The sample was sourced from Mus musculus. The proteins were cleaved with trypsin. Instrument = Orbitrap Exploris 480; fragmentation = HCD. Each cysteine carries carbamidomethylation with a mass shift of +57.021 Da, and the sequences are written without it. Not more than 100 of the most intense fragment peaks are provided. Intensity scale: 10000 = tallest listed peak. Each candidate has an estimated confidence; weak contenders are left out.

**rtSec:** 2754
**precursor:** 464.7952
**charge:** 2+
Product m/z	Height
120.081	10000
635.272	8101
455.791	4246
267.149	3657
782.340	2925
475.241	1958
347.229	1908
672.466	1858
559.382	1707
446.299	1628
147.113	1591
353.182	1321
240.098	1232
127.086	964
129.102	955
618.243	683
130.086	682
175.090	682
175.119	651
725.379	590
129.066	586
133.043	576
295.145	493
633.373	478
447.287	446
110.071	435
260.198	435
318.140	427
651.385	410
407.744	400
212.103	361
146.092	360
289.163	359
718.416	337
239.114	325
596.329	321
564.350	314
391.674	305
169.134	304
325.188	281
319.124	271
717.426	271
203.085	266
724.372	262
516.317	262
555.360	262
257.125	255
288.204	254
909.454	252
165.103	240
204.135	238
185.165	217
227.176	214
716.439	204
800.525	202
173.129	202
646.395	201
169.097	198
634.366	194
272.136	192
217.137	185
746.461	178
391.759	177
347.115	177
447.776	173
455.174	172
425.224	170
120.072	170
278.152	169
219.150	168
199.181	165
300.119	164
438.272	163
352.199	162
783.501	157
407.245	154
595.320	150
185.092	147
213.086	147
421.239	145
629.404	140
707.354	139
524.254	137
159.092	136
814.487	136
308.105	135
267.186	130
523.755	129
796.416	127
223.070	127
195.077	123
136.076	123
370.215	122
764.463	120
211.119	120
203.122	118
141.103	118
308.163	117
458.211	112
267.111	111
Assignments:
m/z 147.113: y1+ +K
m/z 260.198: y2+ +L
m/z 347.229: y3+ +S
m/z 446.299: y4+ +V
m/z 559.382: y5+ +L
m/z 672.466: y6+ +L
m/z 800.525: y7+ +Q
m/z 257.125: b2+ +QQ
m/z 129.102: y1-H2O+
m/z 130.086: y1-NH3+
m/z 783.501: y7-NH3+
m/z 391.759: y7-H2O++
m/z 239.114: b2-H2O+
m/z 240.098: b2-NH3+
m/z 352.199: b3-H2O+
m/z 353.182: b3-NH3+
m/z 564.350: b5-H2O+
m/z 651.385: b6-H2O+
m/z 764.463: b7-H2O+
m/z 455.791: parent-H2O++
Match: QQLLVSLK
Confidence: near certain
Modified residues: none
Monoisotopic mass: 927.5753 Da
Precursor mass error: +0.6 ppm
From protein: Anaphase-promoting complex subunit 2 (Anapc2, Q8BZQ7)
Observed mass: 927.576 Da
Stretches of unproven order: none